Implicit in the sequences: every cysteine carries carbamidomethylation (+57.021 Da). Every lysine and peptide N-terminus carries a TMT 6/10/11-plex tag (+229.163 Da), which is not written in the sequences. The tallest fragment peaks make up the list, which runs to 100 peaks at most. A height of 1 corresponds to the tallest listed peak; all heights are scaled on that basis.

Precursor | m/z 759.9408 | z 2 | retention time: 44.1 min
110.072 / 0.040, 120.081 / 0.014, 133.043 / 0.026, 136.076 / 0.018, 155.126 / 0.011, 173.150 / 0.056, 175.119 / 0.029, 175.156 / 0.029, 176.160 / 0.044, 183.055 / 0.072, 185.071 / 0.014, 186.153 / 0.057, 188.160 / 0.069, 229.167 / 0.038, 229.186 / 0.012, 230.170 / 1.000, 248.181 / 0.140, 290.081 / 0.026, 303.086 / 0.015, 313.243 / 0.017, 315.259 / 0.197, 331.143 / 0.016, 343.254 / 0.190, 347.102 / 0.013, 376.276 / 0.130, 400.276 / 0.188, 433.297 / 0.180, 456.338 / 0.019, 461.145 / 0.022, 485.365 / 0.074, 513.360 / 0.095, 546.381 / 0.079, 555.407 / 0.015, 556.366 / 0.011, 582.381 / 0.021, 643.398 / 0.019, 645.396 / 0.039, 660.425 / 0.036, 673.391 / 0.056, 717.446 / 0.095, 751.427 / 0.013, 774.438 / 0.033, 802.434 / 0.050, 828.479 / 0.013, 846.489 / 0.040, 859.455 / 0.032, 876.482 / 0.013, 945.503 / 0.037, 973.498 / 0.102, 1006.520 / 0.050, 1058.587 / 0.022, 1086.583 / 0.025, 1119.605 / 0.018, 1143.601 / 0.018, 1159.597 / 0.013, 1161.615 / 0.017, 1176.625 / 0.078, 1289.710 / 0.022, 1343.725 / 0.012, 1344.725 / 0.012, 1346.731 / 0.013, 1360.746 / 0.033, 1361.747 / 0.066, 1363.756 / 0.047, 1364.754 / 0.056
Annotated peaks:
mz,ion
376.28,y1 +K
433.30,y2 +G
546.38,y3 +L
660.43,y4 +N
717.45,y5 +G
846.49,y6 +E
1006.52,y7 +C
1119.61,y8 +L
1176.63,y9 +G
343.25,b1 +I
400.28,b2 +G
513.36,b3 +L
673.39,b4 +C
802.43,b5 +E
859.46,b6 +G
973.50,b7 +N
1086.58,b8 +L
1143.60,b9 +G
643.40,y4-17
828.48,y6-18
1159.60,y9-17
315.26,a1
485.37,a3
645.40,a4
774.44,a5
945.50,a7
1058.59,a8
751.43,p-17^2
290.08,CE internal
331.14,GLC internal
347.10,CEG internal
461.15,CEGN internal
133.04,immonium C(cam)
230.17,intact tag
Likeliest peptide: IGLCEGNLGK
Assignment confidence: 99%
Modified residues: only the fixed ones | Chemical formula: C60[13C]8H117N15[15N]2O19S | Calculated monoisotopic mass: 1517.8641 Da | Precursor mass error: +1.9 ppm | Matched intensity: 75% | Bond coverage: 9 of 9 | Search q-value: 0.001

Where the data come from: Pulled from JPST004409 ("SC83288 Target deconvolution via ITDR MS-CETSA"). Species of origin: Plasmodium falciparum. The sample: run type: fraction series; material: live cells; treatment: SC83288 dose series and vehicle (DMSO); thermal challenge temperature: 37 °C; TMT channels: 10-point SC83288 concentration range and DMSO; fraction: 8. The peptides come from proteins digested with trypsin. Acquired on Q Exactive with HCD.